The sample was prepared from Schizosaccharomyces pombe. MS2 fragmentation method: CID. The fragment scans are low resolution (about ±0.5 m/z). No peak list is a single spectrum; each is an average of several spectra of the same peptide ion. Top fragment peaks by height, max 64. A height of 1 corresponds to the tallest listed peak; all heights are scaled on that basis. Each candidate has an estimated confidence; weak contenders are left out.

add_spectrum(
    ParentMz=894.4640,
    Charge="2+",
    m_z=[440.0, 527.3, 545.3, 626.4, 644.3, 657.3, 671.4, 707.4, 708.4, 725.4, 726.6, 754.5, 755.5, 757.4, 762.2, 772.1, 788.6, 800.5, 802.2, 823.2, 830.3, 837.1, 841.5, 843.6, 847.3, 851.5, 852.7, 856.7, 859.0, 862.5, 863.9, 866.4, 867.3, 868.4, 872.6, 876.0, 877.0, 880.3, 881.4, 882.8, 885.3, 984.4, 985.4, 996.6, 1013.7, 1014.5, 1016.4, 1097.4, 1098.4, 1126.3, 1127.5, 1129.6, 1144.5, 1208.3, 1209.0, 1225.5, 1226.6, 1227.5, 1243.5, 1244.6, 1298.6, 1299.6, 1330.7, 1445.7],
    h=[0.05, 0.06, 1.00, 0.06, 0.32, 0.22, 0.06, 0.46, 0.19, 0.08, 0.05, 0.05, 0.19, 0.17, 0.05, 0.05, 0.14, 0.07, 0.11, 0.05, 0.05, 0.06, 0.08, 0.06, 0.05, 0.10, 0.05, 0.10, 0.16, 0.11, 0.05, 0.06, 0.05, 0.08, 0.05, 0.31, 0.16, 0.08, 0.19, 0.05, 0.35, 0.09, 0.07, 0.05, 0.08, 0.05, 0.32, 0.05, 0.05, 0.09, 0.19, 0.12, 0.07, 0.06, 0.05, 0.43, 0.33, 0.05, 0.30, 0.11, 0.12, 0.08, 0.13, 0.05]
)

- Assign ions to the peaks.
  y6: 644.3
y7 +L: 757.4
y8 +V: 856.7
y9 +C(+57.02): 1016.4
y10 +I: 1129.6
y11 +N: 1243.5
y12 +S: 1330.7
y13 +D: 1445.7
b10: 1144.5
y6-H2O: 626.4
b7-H2O: 754.5
b7-NH3: 755.5
b10-NH3: 1127.5
b11-H2O: 1225.5
y5 or b5: 545.3
precursor-H2O++: 885.3
b11-H2O M+1: 1226.6
y11 M+1: 1244.6

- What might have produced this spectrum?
  QTIDSNIC(+57.02)VLVPTAEK
Est. probability: 0.99

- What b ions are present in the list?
  b10.

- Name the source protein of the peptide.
  SNF1-like protein kinase ssp2 (ssp2, O74536), residues 407 to 422.

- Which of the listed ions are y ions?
  y6, y7, y8, y9, y10, y11, y12 and y13.

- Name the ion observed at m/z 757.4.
  That's y7 at m/z 757.4, in other words the last 7 residues (LVPTAEK), charge 1+.